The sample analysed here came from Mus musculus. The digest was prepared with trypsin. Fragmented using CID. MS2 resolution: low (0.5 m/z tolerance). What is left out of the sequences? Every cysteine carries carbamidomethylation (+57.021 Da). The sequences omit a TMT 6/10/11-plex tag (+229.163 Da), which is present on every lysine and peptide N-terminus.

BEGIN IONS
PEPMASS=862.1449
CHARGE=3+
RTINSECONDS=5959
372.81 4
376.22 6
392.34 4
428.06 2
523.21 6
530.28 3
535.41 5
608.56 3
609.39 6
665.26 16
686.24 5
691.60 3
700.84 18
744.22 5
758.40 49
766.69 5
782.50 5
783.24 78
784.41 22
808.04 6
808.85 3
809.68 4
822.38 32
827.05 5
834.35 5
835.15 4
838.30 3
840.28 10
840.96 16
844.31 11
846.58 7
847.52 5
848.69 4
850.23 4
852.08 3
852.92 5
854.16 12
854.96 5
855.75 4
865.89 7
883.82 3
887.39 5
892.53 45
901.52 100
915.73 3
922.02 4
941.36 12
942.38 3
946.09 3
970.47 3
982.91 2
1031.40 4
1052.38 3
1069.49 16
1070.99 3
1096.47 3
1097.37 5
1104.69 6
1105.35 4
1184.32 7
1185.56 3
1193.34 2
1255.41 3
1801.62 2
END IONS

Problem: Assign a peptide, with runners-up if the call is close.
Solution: ERNDLIVFLADQSAPYFK 99%

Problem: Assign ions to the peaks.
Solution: 901.52 [b14++], 783.24 [y4+], 758.40 [y11++ or b11++], 892.53 [b14-H2O++], 822.38 [b12++], 784.41 [y4+ iso1], 700.84 [b10++], 1069.49 [y7+ or b7+], 665.26 [b9++], 854.16 [y5+], 941.36 [y6+], 840.28 [b5-NH3+], 865.89 [b13++], 1184.32 [y8+], 808.04 [y12++], 376.22 [y1+], 523.21 [y2+], 686.24 [y3+], 744.22 [b4+], 372.81 [b4++], 1031.40 [b16++], 392.34 [y4++], 970.47 [b6+], 1255.41 [y9+], 942.38 [y6+ iso1]

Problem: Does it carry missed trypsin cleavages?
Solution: Cleavage was missed after R2, for a total of 1.

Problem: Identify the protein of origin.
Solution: T-cell immunomodulatory protein (Itfg1, Q99KW9), residues 68 to 85.

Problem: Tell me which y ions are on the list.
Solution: y1, y2, y3, y4, y5, y6, y8, y9 and y12.